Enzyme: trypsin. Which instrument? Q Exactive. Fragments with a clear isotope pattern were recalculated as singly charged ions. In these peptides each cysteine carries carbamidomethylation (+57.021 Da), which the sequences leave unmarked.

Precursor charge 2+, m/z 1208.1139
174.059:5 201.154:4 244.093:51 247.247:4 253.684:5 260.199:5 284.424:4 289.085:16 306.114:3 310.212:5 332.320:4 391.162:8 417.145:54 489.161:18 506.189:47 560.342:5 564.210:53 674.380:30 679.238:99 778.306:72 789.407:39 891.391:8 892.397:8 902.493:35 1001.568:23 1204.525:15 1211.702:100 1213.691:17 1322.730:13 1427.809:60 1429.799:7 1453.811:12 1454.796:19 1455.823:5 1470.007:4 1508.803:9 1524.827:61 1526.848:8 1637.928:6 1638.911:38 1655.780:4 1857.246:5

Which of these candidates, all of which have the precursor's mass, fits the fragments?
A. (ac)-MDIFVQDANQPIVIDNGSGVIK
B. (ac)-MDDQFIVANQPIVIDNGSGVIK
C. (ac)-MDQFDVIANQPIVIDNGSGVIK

The answer is C, (ac)-MDQFDVIANQPIVIDNGSGVIK. Compare the matched b and y ions: 13 for A, 14 for B and 18 for C.

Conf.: 0.99
Peak labels: b1 (174.059); int DQ (244.093); y2 (260.199); b2 (289.085); int PIV (310.212); int DQF (391.162); b3 (417.145); int DQFD (506.189); y6 (560.342); b4 (564.210); y7 (674.380); b5 (679.238); b6 (778.306); y8 (789.407); b7 (891.391); b7+i (892.397); y9 (902.493); y10 (1001.568); b10 (1204.525); y12 (1211.702); y13-NH3 (1322.730); y14 (1453.811); y15 (1524.827); y16 (1637.928)